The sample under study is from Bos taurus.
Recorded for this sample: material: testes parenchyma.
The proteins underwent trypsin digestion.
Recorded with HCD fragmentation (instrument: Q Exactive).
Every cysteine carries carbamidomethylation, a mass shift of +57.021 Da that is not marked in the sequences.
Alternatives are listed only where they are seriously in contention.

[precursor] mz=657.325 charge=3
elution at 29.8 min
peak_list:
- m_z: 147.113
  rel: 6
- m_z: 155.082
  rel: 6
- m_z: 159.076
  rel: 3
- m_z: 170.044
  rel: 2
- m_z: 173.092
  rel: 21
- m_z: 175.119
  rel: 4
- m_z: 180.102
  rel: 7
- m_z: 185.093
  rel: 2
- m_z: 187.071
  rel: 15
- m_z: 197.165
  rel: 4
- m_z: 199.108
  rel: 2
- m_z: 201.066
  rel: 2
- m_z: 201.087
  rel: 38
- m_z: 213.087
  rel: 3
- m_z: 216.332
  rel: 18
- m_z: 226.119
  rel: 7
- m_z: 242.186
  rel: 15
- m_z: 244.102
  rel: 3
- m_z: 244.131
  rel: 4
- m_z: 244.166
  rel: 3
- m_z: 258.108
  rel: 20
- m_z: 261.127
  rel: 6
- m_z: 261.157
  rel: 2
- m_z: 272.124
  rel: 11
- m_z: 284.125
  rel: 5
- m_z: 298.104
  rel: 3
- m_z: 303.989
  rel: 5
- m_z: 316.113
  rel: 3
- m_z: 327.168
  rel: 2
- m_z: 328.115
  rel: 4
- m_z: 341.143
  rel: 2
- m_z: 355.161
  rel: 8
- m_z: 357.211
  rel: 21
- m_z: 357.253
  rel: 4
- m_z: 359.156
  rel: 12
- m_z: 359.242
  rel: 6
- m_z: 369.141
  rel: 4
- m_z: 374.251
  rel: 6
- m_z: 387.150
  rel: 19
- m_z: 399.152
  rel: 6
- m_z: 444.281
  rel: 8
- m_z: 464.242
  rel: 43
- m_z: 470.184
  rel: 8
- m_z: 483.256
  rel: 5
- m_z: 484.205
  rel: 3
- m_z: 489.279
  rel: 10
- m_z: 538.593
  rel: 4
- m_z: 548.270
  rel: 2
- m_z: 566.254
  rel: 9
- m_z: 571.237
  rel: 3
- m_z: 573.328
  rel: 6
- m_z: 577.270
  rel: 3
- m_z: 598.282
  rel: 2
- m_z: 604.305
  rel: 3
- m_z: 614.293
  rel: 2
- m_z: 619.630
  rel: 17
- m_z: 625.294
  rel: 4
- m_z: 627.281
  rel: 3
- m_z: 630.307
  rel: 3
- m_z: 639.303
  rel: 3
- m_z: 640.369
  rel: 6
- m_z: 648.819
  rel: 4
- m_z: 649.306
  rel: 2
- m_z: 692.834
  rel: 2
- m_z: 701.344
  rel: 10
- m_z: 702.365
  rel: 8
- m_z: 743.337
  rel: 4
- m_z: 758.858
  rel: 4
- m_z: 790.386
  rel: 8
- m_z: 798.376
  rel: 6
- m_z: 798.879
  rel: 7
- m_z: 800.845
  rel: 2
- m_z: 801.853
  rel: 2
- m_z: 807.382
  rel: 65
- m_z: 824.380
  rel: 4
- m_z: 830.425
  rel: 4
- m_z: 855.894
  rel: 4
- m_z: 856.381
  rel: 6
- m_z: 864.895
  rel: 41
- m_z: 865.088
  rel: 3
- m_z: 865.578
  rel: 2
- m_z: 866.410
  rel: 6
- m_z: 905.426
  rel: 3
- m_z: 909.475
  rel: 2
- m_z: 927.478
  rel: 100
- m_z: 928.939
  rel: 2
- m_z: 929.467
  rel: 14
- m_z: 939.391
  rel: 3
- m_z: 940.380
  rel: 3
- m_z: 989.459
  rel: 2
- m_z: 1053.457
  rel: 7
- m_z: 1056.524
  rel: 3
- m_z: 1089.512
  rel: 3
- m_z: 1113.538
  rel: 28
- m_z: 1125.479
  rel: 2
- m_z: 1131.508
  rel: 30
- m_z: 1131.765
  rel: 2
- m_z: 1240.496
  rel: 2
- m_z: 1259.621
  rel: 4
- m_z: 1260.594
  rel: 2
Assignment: IKDPDAAKPEDWDDRAK
Est. probability: 0.99
PTMs: none
Chemical formula: C85H132N24O30
Matched intensity: 38%
Cleavages seen: 12 of 16
Organism: Bos taurus
Measured neutral mass: 1968.953 Da
Fragment matches: 147.11 y(1) | 242.19 b(2) | 258.11 internal DAA | 284.13 internal PDA | 328.12 internal DPD | 355.16 internal PDAA | 357.21 b(3) | 374.25 y(3) | 399.15 internal DPDA | 483.26 internal PDAAK | 489.28 y(4) | 538.59 y(14)(3+) | 566.25 y(9)(2+) | 604.31 y(5) | 619.63 y(16)(3+) | 630.31 y(10)(2+) | 692.83 y(12)-NH3(2+) | 701.34 y(12)(2+) | 758.86 y(13)(2+) | 790.39 y(6) | 798.38 y(14)-H2O(2+) | 798.88 y(14)-NH3(2+) | 807.38 y(14)(2+) | 855.89 y(15)-H2O(2+) | 856.38 y(15)-NH3(2+) | 864.90 y(15)(2+) | 928.94 y(16)(2+) | 1131.51 y(9)